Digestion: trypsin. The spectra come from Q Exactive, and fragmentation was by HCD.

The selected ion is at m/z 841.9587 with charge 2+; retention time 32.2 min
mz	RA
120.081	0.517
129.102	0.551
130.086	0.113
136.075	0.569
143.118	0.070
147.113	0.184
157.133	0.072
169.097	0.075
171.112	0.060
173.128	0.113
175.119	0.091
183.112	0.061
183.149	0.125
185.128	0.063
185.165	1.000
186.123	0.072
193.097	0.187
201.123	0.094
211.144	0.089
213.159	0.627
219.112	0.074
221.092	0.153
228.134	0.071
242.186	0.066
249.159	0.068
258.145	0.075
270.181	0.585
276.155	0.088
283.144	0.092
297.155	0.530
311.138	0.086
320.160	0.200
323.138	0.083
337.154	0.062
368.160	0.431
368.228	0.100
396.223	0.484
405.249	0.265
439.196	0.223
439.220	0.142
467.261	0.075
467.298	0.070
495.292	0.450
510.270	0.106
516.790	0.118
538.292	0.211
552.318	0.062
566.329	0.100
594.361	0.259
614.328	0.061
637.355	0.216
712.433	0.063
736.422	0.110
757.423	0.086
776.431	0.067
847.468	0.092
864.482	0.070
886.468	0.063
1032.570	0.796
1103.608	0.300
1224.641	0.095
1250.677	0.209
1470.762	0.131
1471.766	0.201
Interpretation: IVGYFAPAQVVVYEK
Confidence: 0.99
Mods: none
Elemental formula: C82H123N17O21
Calculated monoisotopic mass: 1681.9079 Da
Precursor mass error: -3.0 ppm
Explained intensity: 81%
Taxon: Coprothermobacter proteolyticus
Residues whose order the peaks leave open: I1-V2, P7-A8
Fragment ions: F immonium = 120.081, y1-H2O = 129.102, y1-NH3 = 130.086, Y immonium = 136.075, y1 = 147.113, AP internal = 169.097, a2 = 185.165, GY-CO internal = 193.097, b2 = 213.159, FA internal = 219.112, GY internal = 221.092, QV internal = 228.134, a3 = 242.186, y2-H2O = 258.145, b3 = 270.181, y2 = 276.155, YF-CO internal = 283.144, PAQ internal = 297.155, YF internal = 311.138, VGY internal = 320.160, GYF internal = 368.160, PAQV internal = 396.223, GYFA internal = 439.196, y3 = 439.220, PAQVV internal = 495.292, y9(2+) = 516.790, y4 = 538.292, PAQVVV internal = 594.361, y5 = 637.355, y6 = 736.422, y7 = 864.482, y9 = 1032.570, y10 = 1103.608, y11 = 1250.677, y13 = 1470.762, y13 13C = 1471.766